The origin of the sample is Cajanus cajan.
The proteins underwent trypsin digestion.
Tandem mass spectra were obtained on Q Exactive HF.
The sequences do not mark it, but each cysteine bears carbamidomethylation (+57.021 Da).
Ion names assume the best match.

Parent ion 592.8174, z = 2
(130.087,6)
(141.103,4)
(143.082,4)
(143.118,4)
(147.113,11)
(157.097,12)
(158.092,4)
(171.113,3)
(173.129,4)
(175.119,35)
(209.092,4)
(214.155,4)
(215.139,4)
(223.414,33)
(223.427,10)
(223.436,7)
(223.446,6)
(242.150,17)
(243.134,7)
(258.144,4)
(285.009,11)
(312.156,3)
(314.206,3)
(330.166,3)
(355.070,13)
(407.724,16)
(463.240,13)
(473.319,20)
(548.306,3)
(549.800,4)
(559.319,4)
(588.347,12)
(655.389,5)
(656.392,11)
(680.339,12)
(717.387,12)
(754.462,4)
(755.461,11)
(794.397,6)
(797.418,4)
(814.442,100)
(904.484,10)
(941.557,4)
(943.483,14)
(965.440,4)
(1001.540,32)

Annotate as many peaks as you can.
m/z 143.118: GI-CO internal
m/z 158.092: y_1-NH3
m/z 171.113: GI internal
m/z 175.119: y_1
m/z 214.155: a_3
m/z 215.139: IE-CO internal
m/z 242.150: b_3
m/z 243.134: IE internal
m/z 407.724: y_7^2
m/z 463.240: y_8-H2O^2
m/z 473.319: y_4
m/z 588.347: y_5
m/z 717.387: y_6
m/z 797.418: y_7-NH3
m/z 814.442: y_7
m/z 943.483: y_8

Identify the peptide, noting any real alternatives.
{"AGIEPEDVAKR": "very high, 99%"}

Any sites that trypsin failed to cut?
Missed cleavage count: 1; located after K10.

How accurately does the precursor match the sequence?
Theoretical m/z = 592.8171, thus error = +0.5 ppm.